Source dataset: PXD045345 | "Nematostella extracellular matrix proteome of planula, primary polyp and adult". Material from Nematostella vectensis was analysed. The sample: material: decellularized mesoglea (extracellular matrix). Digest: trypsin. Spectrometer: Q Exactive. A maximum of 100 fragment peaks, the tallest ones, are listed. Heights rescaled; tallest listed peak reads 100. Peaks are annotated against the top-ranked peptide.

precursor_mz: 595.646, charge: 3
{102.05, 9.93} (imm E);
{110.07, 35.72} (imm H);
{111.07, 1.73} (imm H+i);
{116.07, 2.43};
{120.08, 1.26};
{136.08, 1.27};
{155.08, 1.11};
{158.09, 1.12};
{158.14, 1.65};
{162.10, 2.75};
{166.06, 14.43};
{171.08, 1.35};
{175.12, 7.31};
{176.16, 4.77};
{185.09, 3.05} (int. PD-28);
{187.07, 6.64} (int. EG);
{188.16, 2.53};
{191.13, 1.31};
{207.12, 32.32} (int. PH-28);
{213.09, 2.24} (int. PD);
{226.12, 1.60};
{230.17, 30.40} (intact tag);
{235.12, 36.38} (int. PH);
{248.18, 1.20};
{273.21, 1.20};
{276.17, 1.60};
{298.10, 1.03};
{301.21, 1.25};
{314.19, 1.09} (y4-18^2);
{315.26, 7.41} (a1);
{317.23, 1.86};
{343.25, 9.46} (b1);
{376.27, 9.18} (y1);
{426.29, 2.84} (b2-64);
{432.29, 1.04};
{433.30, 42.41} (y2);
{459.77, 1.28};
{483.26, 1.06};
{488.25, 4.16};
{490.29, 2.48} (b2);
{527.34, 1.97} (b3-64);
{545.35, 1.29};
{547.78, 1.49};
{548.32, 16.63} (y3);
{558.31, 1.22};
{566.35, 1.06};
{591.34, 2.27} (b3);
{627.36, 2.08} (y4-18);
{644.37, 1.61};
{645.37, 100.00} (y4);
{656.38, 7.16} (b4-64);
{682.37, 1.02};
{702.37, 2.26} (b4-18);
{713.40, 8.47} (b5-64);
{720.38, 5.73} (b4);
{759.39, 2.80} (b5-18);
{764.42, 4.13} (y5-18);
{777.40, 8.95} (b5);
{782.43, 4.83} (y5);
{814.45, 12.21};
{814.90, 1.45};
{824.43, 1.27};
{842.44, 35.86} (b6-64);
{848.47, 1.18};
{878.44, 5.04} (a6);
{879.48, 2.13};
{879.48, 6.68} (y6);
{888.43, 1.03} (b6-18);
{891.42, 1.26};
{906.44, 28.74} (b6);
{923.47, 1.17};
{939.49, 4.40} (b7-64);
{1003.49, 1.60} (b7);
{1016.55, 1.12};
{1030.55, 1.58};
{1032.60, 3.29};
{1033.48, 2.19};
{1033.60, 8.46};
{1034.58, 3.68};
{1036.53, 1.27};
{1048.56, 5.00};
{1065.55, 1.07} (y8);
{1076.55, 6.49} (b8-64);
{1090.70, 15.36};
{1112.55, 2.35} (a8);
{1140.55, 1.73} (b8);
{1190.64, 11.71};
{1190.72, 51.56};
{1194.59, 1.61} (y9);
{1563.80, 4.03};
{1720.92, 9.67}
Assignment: (tmt)-LM(ox)TEGEPHPDGK(tmt)
Confidence: 0.99
Other contenders: none in contention
Modified residues: a TMT 6/10/11-plex tag on the N-terminus, oxidation on M2 and a TMT 6/10/11-plex tag on K12; Intensity explained: 71%